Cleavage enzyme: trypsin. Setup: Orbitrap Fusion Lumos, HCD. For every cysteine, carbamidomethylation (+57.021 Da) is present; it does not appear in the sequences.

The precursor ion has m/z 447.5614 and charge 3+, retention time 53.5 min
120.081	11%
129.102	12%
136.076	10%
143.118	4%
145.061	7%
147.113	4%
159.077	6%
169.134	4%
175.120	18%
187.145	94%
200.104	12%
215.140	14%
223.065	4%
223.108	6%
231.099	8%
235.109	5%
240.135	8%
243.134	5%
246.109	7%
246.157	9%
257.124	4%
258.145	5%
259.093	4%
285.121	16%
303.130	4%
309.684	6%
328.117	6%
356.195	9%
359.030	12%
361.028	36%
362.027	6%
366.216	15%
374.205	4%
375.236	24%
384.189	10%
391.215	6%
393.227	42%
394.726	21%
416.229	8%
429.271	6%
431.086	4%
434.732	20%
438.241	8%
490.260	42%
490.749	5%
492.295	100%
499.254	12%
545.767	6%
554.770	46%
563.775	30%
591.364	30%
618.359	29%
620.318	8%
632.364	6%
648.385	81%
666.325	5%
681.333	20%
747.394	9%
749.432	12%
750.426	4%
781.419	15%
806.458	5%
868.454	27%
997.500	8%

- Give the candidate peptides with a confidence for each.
  1. TIEESYKDSLR	99%

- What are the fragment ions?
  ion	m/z
immonium Y	136.076
y1	175.120
a2	187.145
b2	215.140
y5++	309.684
y3	375.236
y6++	391.215
y7++	434.732
y4	490.260
y8++	499.254
y9-H2O++	554.770
y9++	563.775
y5	618.359
y10++	620.318
y6	781.419
y7	868.454
y8	997.500

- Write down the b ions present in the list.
  b2.

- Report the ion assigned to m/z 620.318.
  Peak at m/z 620.318, assigned y10++: the last 10 residues (IEESYKDSLR), charge 2+.

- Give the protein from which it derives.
  NADH dehydrogenase [ubiquinone] 1 alpha subcomplex subunit 10, mitochondrial (nuo-4, Q21233), residues 256 to 266.